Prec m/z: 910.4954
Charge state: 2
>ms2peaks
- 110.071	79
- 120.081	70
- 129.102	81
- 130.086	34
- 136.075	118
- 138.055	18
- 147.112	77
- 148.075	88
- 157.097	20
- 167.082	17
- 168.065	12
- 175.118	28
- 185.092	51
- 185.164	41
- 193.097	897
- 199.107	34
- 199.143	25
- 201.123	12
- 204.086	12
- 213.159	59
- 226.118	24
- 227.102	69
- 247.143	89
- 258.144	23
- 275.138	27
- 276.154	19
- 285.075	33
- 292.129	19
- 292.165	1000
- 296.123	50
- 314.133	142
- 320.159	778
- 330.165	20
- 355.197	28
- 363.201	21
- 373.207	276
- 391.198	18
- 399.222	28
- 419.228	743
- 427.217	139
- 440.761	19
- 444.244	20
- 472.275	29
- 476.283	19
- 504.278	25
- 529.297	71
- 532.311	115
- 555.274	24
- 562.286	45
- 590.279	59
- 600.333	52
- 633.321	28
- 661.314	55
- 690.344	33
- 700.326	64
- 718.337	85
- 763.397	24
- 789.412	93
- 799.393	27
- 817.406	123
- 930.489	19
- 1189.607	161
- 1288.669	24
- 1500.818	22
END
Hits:
1. (cam)-YVVLVPSELYAGVPEK, 0.75
Matched peaks: y1-18 = 129.102, y1-17 = 130.086, immonium Y = 136.075, y1 = 147.112, GV internal = 157.097, PS-18 internal = 167.082, PS internal = 185.092, VL-28 internal = 185.164, a1 = 193.097, PE-28 internal = 199.107, VV internal = 199.143, VL internal = 213.159, PE internal = 227.102, y2-18 = 258.144, y2 = 276.154, YAG internal = 292.129, a2 = 292.165, PSE-18 internal = 296.123, PSE internal = 314.133, b2 = 320.159, SEL internal = 330.165, y3-18 = 355.197, y3 = 373.207, YAGV internal = 391.198, b3 = 419.228, PSEL internal = 427.217, y4 = 472.275, y5 = 529.297, b4 = 532.311, PSELY internal = 590.279, y6 = 600.333, PSELYA internal = 661.314, y7 = 763.397, y11 = 1189.607, y12 = 1288.669, y14 = 1500.818

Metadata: Origin (species): Rattus norvegicus. Experimental condition: method: nanoLC-MS/MS, data-dependent acquisition, label-free. The peptides result from digestion with trypsin.